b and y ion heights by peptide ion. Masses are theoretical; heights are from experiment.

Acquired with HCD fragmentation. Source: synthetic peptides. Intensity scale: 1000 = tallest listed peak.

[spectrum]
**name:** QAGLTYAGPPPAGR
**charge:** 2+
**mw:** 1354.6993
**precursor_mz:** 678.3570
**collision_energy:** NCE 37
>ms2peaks
175.119  139 "y1"
200.103  291 "b2"
232.140  52 "y2"
257.124  224 "b3"
303.178  19 "y3"
326.182  30 "y7 2+"
370.208  42 "b4"
400.230  166 "y4"
443.233  12 "y9 2+"
471.256  19 "b5"
497.283  194 "y5"
594.336  594 "y6"
634.320  108 "b6"
651.357  1000 "y7"
705.357  33 "b7"
722.394  789 "y8"
885.458  602 "y9"
986.505  612 "y10"
1099.589  76 "y11"
1156.611  306 "y12"
1227.648  63 "y13"

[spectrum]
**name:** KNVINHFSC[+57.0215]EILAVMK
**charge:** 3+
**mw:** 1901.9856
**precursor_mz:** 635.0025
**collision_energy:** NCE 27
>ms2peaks
147.113  530 "y1"
278.153  424 "y2"
353.703  361 "b6 2+"
427.238  189 "b7 2+"
448.259  260 "y4"
615.290  304 "b10 2+"
671.832  316 "b11 2+"
674.427  167 "y6"
706.399  335 "b6"
763.893  515 "b13 2+"
813.427  193 "b14 2+"
830.931  236 "y14 2+"
887.953  1000 "y15 2+"
1050.532  572 "y9"

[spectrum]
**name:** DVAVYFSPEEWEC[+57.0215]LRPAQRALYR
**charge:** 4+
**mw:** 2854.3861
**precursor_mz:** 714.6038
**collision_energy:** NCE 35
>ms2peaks
175.119  1000 "y1"
215.103  665 "b2"
286.140  887 "b3"
339.706  21 "y5 2+"
385.208  151 "b4"
487.780  46 "y8 2+"
573.635  49 "y13 3+"
616.649  52 "y14 3+"
692.014  653 "y16 3+"
702.388  100 "y11 2+"
721.025  516 "y17 3+"
770.048  390 "y18 3+"
824.402  481 "y19 3+"
857.425  136 "y20 3+"
881.104  42 "y21 3+"
924.470  51 "y14 2+"
1037.518  143 "y16 2+"
1081.034  143 "y17 2+"
1154.568  34 "y18 2+"

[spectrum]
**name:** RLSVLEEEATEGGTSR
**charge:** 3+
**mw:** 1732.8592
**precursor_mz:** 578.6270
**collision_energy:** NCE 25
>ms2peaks
175.119  28 "y1"
262.151  45 "y2"
270.192  10 "b2"
285.192  11 "b5 2+"
303.646  19 "y6 2+"
349.713  45 "b6 2+"
354.170  138 "y7 2+"
357.224  12 "b3"
363.199  50 "y3"
389.688  49 "y8 2+"
414.235  112 "b7 2+"
420.220  203 "y4"
454.209  10 "y9 2+"
456.293  157 "b4"
477.242  1000 "y5"
478.756  264 "b8 2+"
514.275  129 "b9 2+"
518.731  8 "y10 2+"
564.798  144 "b10 2+"
569.377  319 "b5"
606.284  502 "y6"
629.320  19 "b11 2+"
657.830  20 "b12 2+"
689.328  34 "y13 2+"
698.420  377 "b6"
707.332  560 "y7"
736.865  19 "b14 2+"
778.369  260 "y8"
780.381  18 "b15 2+"
827.462  329 "b7"
907.412  80 "y9"
956.505  325 "b8"
1027.542  248 "b9"
1036.454  36 "y10"
1128.589  43 "b10"
1165.497  7 "y11"

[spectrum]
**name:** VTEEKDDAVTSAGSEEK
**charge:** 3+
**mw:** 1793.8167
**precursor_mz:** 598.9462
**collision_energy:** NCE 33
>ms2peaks
147.113  647 "y1"
201.123  600 "b2"
203.103  86 "y3 2+"
276.155  185 "y2"
405.198  110 "y3"
454.222  103 "y9 2+"
492.230  116 "y4"
549.251  761 "y5"
620.289  714 "y6"
702.330  99 "b6"
707.321  1000 "y7"
808.368  958 "y8"
817.357  149 "b7"
848.381  310 "y16 2+"
888.395  732 "b8"
907.437  154 "y9"
978.474  160 "y10"
987.463  190 "b9"

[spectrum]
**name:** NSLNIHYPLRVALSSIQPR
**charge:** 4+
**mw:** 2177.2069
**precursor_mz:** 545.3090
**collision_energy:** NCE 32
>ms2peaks
175.119  118 "y1"
202.082  56 "b2"
272.172  248 "y2"
315.166  53 "b3"
400.230  263 "y3"
446.273  27 "y12 3+"
513.314  100 "y4"
546.314  241 "y14 3+"
584.009  30 "y15 3+"
600.346  96 "y5"
622.023  242 "y16 3+"
659.718  309 "y17 3+"
668.907  1000 "y12 2+"
679.352  38 "b6"
687.378  132 "y6"
688.729  283 "y18 3+"
689.883  29 "b12 2+"
750.438  693 "y13 2+"
800.462  29 "y7"
818.968  536 "y14 2+"
871.500  24 "y8"
875.510  103 "y15 2+"
932.531  74 "y16 2+"
970.568  40 "y9"

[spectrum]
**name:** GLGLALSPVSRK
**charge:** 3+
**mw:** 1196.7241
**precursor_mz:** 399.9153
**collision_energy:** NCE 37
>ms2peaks
147.113  37 "y1"
171.113  1000 "b2"
228.134  122 "b3"
293.687  382 "y5 2+"
303.214  30 "y2"
337.203  118 "y6 2+"
390.246  264 "y3"
412.255  9 "b5"
429.264  10 "y8 2+"
489.314  288 "y4"
586.367  981 "y5"
673.399  856 "y6"
786.483  293 "y7"
857.520  255 "y8"